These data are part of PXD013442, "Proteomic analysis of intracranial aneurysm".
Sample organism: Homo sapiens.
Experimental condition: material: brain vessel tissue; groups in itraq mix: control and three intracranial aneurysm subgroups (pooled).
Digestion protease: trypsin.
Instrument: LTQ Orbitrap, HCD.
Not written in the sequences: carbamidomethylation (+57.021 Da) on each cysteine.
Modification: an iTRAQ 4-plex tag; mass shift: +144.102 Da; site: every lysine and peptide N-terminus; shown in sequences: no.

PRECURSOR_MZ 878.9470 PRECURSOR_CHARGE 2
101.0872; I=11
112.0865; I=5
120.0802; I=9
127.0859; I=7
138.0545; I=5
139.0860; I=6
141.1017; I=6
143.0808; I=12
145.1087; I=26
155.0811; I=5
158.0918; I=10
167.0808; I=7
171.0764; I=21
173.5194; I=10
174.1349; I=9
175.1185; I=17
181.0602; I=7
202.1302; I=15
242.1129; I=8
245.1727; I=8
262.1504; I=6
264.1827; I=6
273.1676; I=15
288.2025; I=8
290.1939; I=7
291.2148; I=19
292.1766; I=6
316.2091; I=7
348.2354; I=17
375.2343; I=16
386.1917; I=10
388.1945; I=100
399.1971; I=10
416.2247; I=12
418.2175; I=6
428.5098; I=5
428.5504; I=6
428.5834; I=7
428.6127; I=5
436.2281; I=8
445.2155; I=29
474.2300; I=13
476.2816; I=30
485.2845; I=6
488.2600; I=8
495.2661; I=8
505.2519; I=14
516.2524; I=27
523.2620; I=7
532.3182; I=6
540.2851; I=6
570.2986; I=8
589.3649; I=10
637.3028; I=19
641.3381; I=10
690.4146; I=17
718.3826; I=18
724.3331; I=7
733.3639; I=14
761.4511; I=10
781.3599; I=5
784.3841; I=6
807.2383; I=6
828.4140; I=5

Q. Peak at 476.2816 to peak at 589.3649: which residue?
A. Gap 113.0833: leucine or isoleucine (L/I), residue mass 113.0841.

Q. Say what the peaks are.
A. y1 +R = 175.1185; y2 +S = 262.1504; y3 +I = 375.2343; y4 +T = 476.2816; y5 +L = 589.3649; y6 +T = 690.4146; y7 +A = 761.4511; y15(2+) = 733.3639; b1 +F = 292.1766; b3 +SG = 436.2281; b4 +S = 523.2620; b5 +N = 637.3028; b6 +S = 724.3331; b7 +G = 781.3599; y1-NH3 = 158.0918; b3-H2O = 418.2175; b4-H2O = 505.2519; a1 = 264.1827; a4 = 495.2661; immonium R-NH3 = 112.0865; immonium F = 120.0802; tag ion = 145.1087

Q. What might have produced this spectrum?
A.
#1 FSGSNSGNTATLTISR: 99%

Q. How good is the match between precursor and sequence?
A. The m/z calculates to 878.9509, so the error is -4.5 ppm.